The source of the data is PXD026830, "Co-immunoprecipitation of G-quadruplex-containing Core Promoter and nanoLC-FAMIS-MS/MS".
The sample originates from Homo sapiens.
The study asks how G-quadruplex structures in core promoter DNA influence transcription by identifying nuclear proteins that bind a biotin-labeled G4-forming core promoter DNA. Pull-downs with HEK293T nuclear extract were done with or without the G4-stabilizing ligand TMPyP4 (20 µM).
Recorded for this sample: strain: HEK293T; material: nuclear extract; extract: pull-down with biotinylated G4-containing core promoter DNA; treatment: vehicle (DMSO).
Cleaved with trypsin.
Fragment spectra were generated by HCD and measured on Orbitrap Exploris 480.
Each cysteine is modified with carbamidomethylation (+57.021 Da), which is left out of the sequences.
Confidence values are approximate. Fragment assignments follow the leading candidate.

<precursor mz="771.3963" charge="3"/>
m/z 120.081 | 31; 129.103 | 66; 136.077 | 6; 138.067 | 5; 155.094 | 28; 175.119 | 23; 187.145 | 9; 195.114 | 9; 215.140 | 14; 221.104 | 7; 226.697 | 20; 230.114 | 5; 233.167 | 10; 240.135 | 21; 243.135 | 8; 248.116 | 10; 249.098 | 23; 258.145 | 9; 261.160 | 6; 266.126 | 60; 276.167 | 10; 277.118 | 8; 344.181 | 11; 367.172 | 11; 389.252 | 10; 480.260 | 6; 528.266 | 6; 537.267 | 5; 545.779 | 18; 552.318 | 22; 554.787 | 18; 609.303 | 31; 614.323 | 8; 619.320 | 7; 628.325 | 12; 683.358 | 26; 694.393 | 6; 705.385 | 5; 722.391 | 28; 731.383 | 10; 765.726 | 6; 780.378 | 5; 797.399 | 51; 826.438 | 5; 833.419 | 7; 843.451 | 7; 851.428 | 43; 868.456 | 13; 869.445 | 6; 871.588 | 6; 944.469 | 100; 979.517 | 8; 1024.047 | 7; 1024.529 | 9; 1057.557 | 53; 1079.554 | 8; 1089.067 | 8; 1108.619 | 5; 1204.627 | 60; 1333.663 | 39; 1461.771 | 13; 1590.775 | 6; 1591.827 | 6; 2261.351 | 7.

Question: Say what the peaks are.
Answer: y1 at 175.119, y2 at 276.167, y3 at 389.252, y4 at 552.318, y5 at 683.358, y6 at 797.399, y7 at 944.469, y8 at 1057.557, y9 at 1204.627, y10 at 1333.663, y11 at 1461.771, y11++ at 731.383, y16++ at 1024.047, b2 at 266.126, b3 at 367.172, b4 at 480.260, b5 at 609.303, b6 at 722.391, b7 at 851.428, b8 at 979.517, b9++ at 554.787, b10++ at 628.325, y6-NH3 at 780.378, y13-H2O++ at 843.451, y17-NH3++ at 1079.554, b2-H2O at 248.116, b2-NH3 at 249.098, b7-H2O at 833.419, b9-H2O++ at 545.779, b10-H2O++ at 619.320, a6 at 694.393, p-NH3+++ at 765.726, int(TL-CO) at 187.145, int(TL) at 215.140, int(QT) at 230.114, int(FL-CO) at 233.167, int(EK-H2O) at 240.135, int(LE) at 243.135, int(EK) at 258.145, int(FL) at 261.160, int(EF) at 277.118, int(TLE) at 344.181, F immonium at 120.081, Y immonium at 136.077

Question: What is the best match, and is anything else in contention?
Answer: HQTLELEKEFLFNMYLTR
Certainty: confident

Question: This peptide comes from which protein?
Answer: Homeobox protein Hox-A9 (HOXA9, P31269), residues 216 to 233; number of other genes with the same peptide: 3.

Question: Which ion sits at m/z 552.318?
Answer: m/z 552.318 is identified as y4, representing the last 4 residues (YLTR), charge 1+.

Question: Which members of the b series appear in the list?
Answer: b2, b3, b4, b5, b6, b7, b8, b9 and b10.